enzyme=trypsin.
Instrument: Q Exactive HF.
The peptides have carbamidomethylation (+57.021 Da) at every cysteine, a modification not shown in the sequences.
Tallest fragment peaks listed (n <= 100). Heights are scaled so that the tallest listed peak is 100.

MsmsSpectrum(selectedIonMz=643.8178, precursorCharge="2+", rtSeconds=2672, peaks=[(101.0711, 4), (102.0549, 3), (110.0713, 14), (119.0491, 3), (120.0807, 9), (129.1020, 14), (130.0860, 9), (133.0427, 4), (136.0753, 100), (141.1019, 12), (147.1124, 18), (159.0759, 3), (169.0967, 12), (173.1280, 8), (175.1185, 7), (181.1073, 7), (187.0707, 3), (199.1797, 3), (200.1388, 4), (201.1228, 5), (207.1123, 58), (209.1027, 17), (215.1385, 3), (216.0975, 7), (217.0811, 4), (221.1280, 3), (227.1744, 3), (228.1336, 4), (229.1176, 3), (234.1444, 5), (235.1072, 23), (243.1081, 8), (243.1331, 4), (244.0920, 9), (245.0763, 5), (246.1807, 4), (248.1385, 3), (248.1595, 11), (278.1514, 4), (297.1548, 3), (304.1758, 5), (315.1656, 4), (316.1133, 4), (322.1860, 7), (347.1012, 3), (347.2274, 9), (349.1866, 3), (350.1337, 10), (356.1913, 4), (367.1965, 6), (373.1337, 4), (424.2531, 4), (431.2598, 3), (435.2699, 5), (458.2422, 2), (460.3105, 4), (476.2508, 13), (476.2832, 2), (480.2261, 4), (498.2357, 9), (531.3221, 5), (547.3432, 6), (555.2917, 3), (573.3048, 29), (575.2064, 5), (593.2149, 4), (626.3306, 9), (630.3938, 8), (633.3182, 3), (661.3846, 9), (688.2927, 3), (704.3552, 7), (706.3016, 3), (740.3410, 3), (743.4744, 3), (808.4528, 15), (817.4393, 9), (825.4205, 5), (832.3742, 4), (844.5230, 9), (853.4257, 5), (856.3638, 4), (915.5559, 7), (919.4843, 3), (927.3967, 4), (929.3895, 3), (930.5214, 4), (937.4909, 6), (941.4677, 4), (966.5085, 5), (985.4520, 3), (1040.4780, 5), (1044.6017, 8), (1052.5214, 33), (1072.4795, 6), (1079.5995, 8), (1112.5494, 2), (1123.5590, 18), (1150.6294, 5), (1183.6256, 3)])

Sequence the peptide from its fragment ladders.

At charge 2+, a precursor m/z of 643.8178 gives a neutral mass of 1285.621 Da.

y ions in order from the C-terminus, measured from water plus a proton (19.018):
y1 147.1124: +128.0946 = K
y2 248.1595: +101.0471 = T
y3 347.2274: +99.0679 = V
y4 460.3105: +113.0831 = L/I
y5 547.3432: +87.0327 = S
y6 661.3846: +114.0414 = N
y7 808.4528: +147.0682 = F
y8 937.4909: +129.0381 = E
y9 1052.5214: +115.0305 = tentatively D
y10 1123.5590: +71.0376 = A
How far from the last y ion to MH+? 163.07 = Y

b series, read from the N-terminus, beginning at a proton (1.007):
b2 235.1072: +234.0999 = possibly A + Y, or F + S, or H + P (order not shown)
b3 350.1337: +115.0265 = tentatively D

That gives YA[gap 115.0265]EFNSLVTK; these steps do not settle the rest. Any L could be I.

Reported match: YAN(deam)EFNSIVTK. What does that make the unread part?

115.0265 Da is N(deam), whose residues add up to 115.027.
Whole peptide: calculated 1285.619 Da, measured 1285.621.

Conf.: 0.99
Identified fragments: 102.0549 is E immonium | 120.0807 is F immonium | 129.1020 is y1-H2O | 130.0860 is y1-NH3 | 136.0753 is Y immonium | 147.1124 is y1 | 159.0759 is internal AN(deam)-CO | 173.1280 is internal SI-CO | 187.0707 is internal AN(deam) | 201.1228 is internal SI | 207.1123 is a2 | 217.0811 is internal N(deam)E-CO | 235.1072 is b2 | 245.0763 is internal N(deam)E | 248.1595 is y2 | 297.1548 is internal NSI-H2O | 315.1656 is internal NSI | 316.1133 is internal AN(deam)E | 347.2274 is y3 | 350.1337 is b3 | 460.3105 is y4 | 547.3432 is y5 | 661.3846 is y6 | 808.4528 is y7 | 919.4843 is y8-H2O | 937.4909 is y8 | 1052.5214 is y9 | 1123.5590 is y10